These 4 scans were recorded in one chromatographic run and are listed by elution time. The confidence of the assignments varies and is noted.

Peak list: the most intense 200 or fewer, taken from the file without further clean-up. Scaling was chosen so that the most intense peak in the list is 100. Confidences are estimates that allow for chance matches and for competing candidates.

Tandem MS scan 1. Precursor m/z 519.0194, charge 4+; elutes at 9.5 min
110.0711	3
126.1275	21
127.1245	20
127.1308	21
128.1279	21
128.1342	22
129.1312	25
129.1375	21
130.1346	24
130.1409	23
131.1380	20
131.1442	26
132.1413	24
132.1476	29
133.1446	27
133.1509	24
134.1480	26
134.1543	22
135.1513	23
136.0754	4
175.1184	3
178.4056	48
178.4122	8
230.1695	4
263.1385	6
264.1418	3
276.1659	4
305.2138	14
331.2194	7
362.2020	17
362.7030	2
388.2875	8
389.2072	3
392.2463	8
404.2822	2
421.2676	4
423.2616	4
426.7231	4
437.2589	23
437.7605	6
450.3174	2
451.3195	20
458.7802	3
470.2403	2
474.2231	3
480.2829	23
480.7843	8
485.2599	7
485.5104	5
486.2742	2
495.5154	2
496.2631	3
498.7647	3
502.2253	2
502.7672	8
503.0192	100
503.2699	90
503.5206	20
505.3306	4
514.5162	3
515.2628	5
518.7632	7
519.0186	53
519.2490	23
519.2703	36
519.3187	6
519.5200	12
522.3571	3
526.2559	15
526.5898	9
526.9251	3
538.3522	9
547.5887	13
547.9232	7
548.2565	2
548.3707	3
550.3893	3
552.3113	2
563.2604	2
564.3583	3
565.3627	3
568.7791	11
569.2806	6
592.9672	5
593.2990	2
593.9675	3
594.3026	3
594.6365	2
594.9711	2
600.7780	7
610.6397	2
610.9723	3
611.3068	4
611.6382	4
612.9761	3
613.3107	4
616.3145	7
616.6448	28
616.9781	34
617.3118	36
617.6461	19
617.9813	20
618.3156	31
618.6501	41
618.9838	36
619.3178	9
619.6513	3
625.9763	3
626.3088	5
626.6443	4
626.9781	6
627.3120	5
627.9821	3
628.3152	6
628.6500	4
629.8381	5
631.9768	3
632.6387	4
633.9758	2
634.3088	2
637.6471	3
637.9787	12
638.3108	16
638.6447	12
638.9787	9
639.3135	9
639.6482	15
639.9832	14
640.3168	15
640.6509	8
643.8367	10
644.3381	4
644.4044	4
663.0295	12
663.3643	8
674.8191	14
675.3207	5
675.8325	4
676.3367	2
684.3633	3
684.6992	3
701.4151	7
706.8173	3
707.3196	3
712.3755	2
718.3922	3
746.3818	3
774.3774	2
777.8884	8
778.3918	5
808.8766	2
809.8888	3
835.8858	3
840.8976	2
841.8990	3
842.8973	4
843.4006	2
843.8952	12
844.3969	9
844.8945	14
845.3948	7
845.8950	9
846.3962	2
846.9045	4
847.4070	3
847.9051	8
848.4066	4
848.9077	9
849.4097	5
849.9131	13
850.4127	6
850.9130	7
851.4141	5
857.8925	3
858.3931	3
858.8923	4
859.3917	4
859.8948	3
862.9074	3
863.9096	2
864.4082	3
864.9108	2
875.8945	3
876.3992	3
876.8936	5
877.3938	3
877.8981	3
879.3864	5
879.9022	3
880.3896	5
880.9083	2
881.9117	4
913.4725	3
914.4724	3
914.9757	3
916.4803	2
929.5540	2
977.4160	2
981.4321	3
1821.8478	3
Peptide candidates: {"(+304.21)-SIRPDNM(+15.99)SEYSK(+304.21) with a sodium ion in place of a proton (+21.982 Da) (unlocalised)": 0.40, "none of these": 0.60}
Peak assignments: 126.13 -> reporter, 127.12 -> reporter, 127.13 -> reporter, 128.13 -> reporter, 128.13 -> reporter, 129.13 -> reporter, 129.14 -> reporter, 130.13 -> reporter, 130.14 -> reporter, 131.14 -> reporter, 131.14 -> reporter, 132.14 -> reporter, 132.15 -> reporter, 133.14 -> reporter, 133.15 -> reporter, 134.15 -> reporter, 134.15 -> reporter, 135.15 -> reporter, 136.08 -> immonium Y, 305.21 -> whole tag, 331.22 -> b(3)(2+), 392.25 -> b(1), 426.72 -> y(4)(2+), 437.26 -> b(5)(2+), 437.76 -> b(5)(2+) 13C, 451.32 -> y(1), 470.24 -> y(5)(2+), 503.02 -> prec-CH4SO(4+), 503.27 -> prec-CH4SO(4+) 13C, 503.52 -> prec-CH4SO(4+) 13C2, 505.33 -> b(2), 514.52 -> prec-H2O(4+), 519.02 -> prec(4+), 519.27 -> prec(4+) 13C, 519.52 -> prec(4+) 13C2, 538.35 -> y(2), 568.78 -> y(7)-CH4SO(2+), 569.28 -> y(7)-CH4SO(2+) 13C, 600.78 -> y(7)(2+), 644.40 -> b(3)-NH3, 674.82 -> y(9)-CH4SO(2+), 675.32 -> y(9)-CH4SO(2+) 13C, 701.42 -> y(3), 706.82 -> y(9)(2+), 707.32 -> y(9)(2+) 13C

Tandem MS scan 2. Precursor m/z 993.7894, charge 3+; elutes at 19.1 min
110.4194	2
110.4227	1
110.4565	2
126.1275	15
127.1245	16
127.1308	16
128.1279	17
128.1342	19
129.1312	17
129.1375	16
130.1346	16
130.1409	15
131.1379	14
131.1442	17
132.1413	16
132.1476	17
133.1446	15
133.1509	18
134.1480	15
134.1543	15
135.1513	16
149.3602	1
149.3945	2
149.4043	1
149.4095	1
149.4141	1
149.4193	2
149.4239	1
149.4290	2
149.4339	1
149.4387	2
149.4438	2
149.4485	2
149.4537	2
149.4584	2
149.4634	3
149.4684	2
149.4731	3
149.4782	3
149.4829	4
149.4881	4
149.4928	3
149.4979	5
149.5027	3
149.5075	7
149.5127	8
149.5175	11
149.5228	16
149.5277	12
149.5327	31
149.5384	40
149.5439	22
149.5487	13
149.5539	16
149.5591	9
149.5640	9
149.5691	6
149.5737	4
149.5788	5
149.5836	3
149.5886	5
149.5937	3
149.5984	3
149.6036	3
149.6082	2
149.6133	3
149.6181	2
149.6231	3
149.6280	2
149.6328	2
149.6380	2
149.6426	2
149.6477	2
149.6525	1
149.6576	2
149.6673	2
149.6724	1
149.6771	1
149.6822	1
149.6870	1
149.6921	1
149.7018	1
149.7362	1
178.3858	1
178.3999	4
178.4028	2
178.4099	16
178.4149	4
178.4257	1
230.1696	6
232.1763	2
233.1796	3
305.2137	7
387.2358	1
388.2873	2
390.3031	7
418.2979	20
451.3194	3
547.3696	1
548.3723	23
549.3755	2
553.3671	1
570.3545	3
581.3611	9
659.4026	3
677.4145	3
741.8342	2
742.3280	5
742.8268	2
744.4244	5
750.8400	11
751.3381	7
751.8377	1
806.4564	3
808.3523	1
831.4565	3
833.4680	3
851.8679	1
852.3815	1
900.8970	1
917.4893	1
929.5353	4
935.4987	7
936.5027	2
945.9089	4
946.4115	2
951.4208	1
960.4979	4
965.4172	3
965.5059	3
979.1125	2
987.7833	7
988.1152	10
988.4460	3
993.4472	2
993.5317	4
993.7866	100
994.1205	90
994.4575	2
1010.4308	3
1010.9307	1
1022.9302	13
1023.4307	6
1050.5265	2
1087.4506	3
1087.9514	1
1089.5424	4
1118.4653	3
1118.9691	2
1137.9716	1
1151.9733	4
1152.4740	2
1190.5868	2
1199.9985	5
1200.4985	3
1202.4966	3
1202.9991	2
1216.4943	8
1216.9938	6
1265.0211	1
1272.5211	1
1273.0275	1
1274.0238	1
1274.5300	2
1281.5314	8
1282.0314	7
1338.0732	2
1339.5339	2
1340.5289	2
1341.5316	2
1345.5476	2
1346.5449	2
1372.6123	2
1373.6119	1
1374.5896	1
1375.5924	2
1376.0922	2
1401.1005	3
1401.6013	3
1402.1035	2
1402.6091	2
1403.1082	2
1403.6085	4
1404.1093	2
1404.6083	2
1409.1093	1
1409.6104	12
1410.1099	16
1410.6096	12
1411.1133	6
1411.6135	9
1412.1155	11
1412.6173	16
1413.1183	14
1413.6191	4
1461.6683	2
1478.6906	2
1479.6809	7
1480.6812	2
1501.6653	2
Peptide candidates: {"(+304.21)-IYYSEETSSDQGNEDEEEPK(+304.21) with a sodium ion in place of a proton (+21.982 Da) (unlocalised)": 0.90}
Peak assignments: 126.13 -> reporter, 127.12 -> reporter, 127.13 -> reporter, 128.13 -> reporter, 128.13 -> reporter, 129.13 -> reporter, 129.14 -> reporter, 130.13 -> reporter, 130.14 -> reporter, 131.14 -> reporter, 131.14 -> reporter, 132.14 -> reporter, 132.15 -> reporter, 133.14 -> reporter, 133.15 -> reporter, 134.15 -> reporter, 134.15 -> reporter, 135.15 -> reporter, 305.21 -> whole tag, 390.30 -> a(1), 418.30 -> b(1), 451.32 -> y(1), 548.37 -> y(2), 549.38 -> y(2) 13C, 553.37 -> a(2), 581.36 -> b(2), 659.40 -> y(3)-H2O, 677.41 -> y(3), 741.83 -> y(10)-H2O(2+), 742.33 -> y(10)-NH3(2+), 742.83 -> y(10)-NH3(2+) 13C, 744.42 -> b(3), 750.84 -> y(10)(2+), 751.34 -> y(10)(2+) 13C, 751.84 -> y(10)(2+) 13C2, 806.46 -> y(4), 808.35 -> y(11)(2+), 831.46 -> b(4), 851.87 -> y(12)(2+), 917.49 -> y(5)-H2O, 935.50 -> y(5), 936.50 -> y(5) 13C, 945.91 -> y(14)(2+), 946.41 -> y(14)(2+) 13C, 960.50 -> b(5), 987.78 -> prec-H2O(3+), 988.12 -> prec-H2O(3+) 13C, 988.45 -> prec-H2O(3+) 13C2, 993.79 -> prec(3+), 994.12 -> prec(3+) 13C, 994.46 -> prec(3+) 13C2, 1010.43 -> y(15)(2+), 1010.93 -> y(15)(2+) 13C, 1050.53 -> y(6), 1089.54 -> b(6), 1118.47 -> y(17)(2+), 1118.97 -> y(17)(2+) 13C, 1190.59 -> b(7), 1200.00 -> y(18)(2+), 1200.50 -> y(18)(2+) 13C, 1272.52 -> y(19)-H2O(2+), 1273.03 -> y(19)-H2O(2+) 13C, 1281.53 -> y(19)(2+), 1282.03 -> y(19)(2+) 13C, 1372.61 -> y(9), 1373.61 -> y(9) 13C, 1461.67 -> b(10)-H2O, 1479.68 -> b(10), 1480.68 -> b(10) 13C

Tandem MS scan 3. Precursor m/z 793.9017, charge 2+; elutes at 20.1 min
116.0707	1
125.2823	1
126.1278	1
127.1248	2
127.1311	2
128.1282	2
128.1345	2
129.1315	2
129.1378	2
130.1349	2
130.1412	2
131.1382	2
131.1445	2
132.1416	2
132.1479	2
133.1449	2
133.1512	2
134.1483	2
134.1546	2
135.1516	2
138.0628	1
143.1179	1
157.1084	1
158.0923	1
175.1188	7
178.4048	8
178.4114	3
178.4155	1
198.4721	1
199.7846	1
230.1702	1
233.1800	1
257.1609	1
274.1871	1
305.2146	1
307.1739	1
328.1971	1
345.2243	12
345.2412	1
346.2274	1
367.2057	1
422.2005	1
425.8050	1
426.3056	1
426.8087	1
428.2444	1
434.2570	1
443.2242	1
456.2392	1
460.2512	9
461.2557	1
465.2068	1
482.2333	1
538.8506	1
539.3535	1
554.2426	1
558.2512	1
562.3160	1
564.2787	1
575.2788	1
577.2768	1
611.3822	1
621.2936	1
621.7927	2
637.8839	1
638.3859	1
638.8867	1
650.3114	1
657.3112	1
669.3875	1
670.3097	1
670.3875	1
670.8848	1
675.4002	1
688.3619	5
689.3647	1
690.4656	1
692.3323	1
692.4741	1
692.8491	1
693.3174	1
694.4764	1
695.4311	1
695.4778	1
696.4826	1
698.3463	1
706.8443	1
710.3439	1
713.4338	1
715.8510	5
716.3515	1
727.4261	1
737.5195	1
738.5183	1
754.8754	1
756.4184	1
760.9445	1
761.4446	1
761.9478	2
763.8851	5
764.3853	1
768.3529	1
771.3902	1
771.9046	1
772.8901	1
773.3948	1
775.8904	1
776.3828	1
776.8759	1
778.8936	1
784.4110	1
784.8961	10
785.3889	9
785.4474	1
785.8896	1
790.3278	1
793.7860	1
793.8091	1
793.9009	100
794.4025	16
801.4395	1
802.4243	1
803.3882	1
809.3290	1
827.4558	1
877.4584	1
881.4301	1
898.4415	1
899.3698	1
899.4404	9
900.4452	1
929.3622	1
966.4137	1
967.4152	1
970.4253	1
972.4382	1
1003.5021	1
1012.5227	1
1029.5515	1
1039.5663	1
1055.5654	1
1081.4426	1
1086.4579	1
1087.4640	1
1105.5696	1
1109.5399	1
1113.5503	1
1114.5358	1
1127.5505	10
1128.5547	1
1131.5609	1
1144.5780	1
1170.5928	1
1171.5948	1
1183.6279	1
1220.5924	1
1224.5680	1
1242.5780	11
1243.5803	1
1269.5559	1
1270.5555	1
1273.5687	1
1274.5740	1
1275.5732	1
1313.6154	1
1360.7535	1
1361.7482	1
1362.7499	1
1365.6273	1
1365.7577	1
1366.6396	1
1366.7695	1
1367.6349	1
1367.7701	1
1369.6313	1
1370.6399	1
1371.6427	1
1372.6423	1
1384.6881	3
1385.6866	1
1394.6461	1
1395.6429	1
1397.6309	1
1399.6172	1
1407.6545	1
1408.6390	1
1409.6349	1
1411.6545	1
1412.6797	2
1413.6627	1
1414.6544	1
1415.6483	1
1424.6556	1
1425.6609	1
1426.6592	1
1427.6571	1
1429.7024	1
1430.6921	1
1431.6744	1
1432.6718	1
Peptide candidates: {"(+304.21)-EQISDIDDAVR with a sodium ion in place of a proton (+21.982 Da) (unlocalised)": 0.90}
Peak assignments: 126.13 -> reporter, 127.12 -> reporter, 127.13 -> reporter, 128.13 -> reporter, 128.13 -> reporter, 129.13 -> reporter, 129.14 -> reporter, 130.13 -> reporter, 130.14 -> reporter, 131.14 -> reporter, 131.14 -> reporter, 132.14 -> reporter, 132.15 -> reporter, 133.14 -> reporter, 133.15 -> reporter, 134.15 -> reporter, 134.15 -> reporter, 135.15 -> reporter, 157.11 -> y(1)-H2O, 158.09 -> y(1)-NH3, 175.12 -> y(1), 257.16 -> y(2)-NH3, 274.19 -> y(2), 305.21 -> whole tag, 328.20 -> y(3)-NH3, 345.22 -> y(3), 346.23 -> y(3) 13C, 428.24 -> a(1), 443.22 -> y(4)-NH3, 456.24 -> b(1), 460.25 -> y(4), 461.26 -> y(4) 13C, 558.25 -> y(5)-NH3, 575.28 -> y(5), 669.39 -> a(3), 670.39 -> a(3) 13C, 688.36 -> y(6), 689.36 -> y(6) 13C, 756.42 -> a(4), 784.41 -> b(4), 784.90 -> prec-H2O(2+), 793.90 -> prec(2+), 794.40 -> prec(2+) 13C, 803.39 -> y(7), 881.43 -> b(5)-H2O, 899.44 -> b(5), 900.45 -> b(5) 13C, 1003.50 -> y(9), 1012.52 -> b(6), 1109.54 -> b(7)-H2O, 1113.55 -> y(10)-H2O, 1114.54 -> y(10)-NH3, 1127.55 -> b(7), 1128.55 -> b(7) 13C, 1131.56 -> y(10), 1224.57 -> b(8)-H2O, 1242.58 -> b(8), 1243.58 -> b(8) 13C, 1313.62 -> b(9), 1384.69 -> a(10), 1385.69 -> a(10) 13C, 1412.68 -> b(10)

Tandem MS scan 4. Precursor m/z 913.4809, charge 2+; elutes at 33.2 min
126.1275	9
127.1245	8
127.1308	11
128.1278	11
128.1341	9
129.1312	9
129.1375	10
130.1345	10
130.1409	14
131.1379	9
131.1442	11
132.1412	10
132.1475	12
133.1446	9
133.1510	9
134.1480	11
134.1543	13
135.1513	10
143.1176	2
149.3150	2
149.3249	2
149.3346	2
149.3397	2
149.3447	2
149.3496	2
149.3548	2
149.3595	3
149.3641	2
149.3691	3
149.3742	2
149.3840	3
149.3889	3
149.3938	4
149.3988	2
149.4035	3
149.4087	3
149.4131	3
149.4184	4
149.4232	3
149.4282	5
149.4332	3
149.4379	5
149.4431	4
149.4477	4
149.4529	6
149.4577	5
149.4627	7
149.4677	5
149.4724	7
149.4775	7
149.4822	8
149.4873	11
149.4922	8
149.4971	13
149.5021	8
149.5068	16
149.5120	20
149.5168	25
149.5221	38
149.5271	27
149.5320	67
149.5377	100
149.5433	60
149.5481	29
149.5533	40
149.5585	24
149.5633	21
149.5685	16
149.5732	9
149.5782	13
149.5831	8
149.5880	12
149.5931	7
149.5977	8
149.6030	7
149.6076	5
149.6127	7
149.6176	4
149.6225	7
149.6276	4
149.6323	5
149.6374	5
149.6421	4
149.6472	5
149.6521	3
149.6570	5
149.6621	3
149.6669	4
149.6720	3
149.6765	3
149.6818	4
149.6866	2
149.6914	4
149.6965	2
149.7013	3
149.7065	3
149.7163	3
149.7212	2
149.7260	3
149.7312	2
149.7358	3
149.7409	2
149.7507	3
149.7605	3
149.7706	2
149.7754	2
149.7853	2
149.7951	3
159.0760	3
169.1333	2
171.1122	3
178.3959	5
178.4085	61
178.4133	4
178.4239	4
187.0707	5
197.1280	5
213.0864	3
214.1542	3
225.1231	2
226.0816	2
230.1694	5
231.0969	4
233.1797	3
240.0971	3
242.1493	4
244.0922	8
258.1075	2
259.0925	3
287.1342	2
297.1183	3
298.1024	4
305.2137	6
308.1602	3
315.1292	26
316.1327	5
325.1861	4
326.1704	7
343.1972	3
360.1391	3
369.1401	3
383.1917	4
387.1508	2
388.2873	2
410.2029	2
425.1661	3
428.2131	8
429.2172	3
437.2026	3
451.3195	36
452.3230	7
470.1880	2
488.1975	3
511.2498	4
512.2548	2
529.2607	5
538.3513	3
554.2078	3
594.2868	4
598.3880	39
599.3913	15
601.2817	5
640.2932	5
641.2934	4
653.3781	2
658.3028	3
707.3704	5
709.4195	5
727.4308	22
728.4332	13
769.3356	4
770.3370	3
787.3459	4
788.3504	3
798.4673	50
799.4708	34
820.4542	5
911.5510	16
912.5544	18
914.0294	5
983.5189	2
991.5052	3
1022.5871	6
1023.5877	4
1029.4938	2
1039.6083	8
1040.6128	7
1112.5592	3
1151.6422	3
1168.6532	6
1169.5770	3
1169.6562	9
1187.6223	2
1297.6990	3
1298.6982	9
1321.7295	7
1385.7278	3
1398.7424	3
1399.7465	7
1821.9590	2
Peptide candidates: {"ADQLTEEQIAEFK(+304.21)": 0.99}
Formula: C74[13C]7H129N17[15N]2O28 | Explained intensity: 36% | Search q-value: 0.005
Peak assignments: 126.13 -> reporter, 127.12 -> reporter, 127.13 -> reporter, 128.13 -> reporter, 128.13 -> reporter, 129.13 -> reporter, 129.14 -> reporter, 130.13 -> reporter, 130.14 -> reporter, 131.14 -> reporter, 131.14 -> reporter, 132.14 -> reporter, 132.15 -> reporter, 133.14 -> reporter, 133.15 -> reporter, 134.15 -> reporter, 134.15 -> reporter, 135.15 -> reporter, 159.08 -> a(2), 187.07 -> b(2), 287.13 -> a(3), 297.12 -> b(3)-H2O, 298.10 -> b(3)-NH3, 305.21 -> whole tag, 315.13 -> b(3), 316.13 -> b(3) 13C, 325.19 -> int QLT-H2O, 343.20 -> int QLT, 360.14 -> int TEE, 369.14 -> int EEQ-H2O, 387.15 -> int EEQ, 410.20 -> b(4)-H2O, 428.21 -> b(4), 429.22 -> b(4) 13C, 451.32 -> y(1), 452.32 -> y(1) 13C, 488.20 -> int TEEQ, 511.25 -> b(5)-H2O, 512.25 -> b(5)-H2O 13C, 529.26 -> b(5), 598.39 -> y(2), 599.39 -> y(2) 13C, 640.29 -> b(6)-H2O, 641.29 -> b(6)-H2O 13C, 658.30 -> b(6), 709.42 -> y(3)-H2O, 727.43 -> y(3), 728.43 -> y(3) 13C, 769.34 -> b(7)-H2O, 770.34 -> b(7)-H2O 13C, 787.35 -> b(7), 788.35 -> b(7) 13C, 798.47 -> y(4), 799.47 -> y(4) 13C, 911.55 -> y(5), 912.55 -> y(5) 13C, 1022.59 -> y(6)-NH3, 1023.59 -> y(6)-NH3 13C, 1039.61 -> y(6), 1040.61 -> y(6) 13C, 1168.65 -> y(7), 1297.70 -> y(8), 1398.74 -> y(9)

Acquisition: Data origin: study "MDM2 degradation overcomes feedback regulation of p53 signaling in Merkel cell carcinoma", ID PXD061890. organism=Homo sapiens. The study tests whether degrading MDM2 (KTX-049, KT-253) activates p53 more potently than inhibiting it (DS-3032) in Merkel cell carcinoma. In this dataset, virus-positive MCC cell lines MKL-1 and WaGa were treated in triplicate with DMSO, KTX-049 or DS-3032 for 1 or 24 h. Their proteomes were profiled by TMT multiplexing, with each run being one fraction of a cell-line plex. The protease here was trypsin. Which instrument and fragmentation? Orbitrap Fusion Lumos and HCD.